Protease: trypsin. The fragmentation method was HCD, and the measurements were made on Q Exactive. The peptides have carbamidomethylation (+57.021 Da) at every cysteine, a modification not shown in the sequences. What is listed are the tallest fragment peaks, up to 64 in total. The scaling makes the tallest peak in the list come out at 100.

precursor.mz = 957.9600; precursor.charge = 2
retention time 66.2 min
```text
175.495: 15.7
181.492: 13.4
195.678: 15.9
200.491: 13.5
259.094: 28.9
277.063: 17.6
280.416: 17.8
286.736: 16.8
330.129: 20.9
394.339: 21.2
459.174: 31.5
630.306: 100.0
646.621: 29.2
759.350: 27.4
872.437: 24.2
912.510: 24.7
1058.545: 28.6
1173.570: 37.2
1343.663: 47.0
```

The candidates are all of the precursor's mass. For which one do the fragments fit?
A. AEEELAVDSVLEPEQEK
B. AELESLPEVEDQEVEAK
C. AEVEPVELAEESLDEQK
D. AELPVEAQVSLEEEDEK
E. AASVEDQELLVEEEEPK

A.

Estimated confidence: 99%
Fragment assignments:
- 630.306: y5
- 759.350: y6
- 872.437: y7
- 1058.545: y9
- 1173.570: y10
- 1343.663: y12
- 330.129: b3
- 459.174: b4
- 259.094: internal EE